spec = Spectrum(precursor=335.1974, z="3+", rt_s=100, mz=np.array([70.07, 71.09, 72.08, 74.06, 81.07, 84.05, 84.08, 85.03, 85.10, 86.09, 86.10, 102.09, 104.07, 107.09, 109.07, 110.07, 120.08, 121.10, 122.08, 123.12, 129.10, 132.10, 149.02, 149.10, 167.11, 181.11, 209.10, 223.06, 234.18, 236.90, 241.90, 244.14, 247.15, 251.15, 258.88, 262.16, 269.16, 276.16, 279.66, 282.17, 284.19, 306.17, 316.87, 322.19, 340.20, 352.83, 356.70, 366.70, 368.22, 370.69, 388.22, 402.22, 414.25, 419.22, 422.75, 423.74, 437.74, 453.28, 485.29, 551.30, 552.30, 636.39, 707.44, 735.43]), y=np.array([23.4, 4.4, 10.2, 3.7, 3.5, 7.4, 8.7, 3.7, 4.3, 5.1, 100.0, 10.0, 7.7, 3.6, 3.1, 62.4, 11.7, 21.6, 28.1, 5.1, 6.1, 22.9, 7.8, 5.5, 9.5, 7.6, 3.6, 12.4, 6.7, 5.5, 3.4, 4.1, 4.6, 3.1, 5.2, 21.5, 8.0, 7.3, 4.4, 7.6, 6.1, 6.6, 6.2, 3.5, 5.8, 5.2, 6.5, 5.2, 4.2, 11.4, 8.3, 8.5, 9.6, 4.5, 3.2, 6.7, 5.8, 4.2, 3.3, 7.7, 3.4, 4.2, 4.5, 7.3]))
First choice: SRIGHIAHL, 99%
Mods: none
Formula: C44H74N16O11
Monoisotopic mass: 1002.5723 Da
Error: -1.9 ppm
Intensity explained: 40%
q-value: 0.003
Protein match: tRNA (guanine(37)-N(1))-methyltransferase (TRMT5, Q32P41)
Position in protein: 201-209
Fragment ions: {"imm(L/I)": 86.10, "imm(H)": 110.07, "y1": 132.10, "b2": 244.14, "y2-H2O": 251.15, "y2": 269.16, "b5 2+": 276.16, "y3-H2O": 322.19, "y3": 340.20, "b7 2+": 368.22, "b4": 414.25, "y4": 453.28, "b5": 551.30, "b7": 735.43}

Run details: The sample was sourced from Homo sapiens. Sample details: material: kidney tumour tissue; clinical group: renal cell carcinoma; extract: HLA class I immunopeptides (W6/32 immunoprecipitation); fraction: 1. Note that the peptides were measured with no protease digestion. Measured on Q Exactive HF.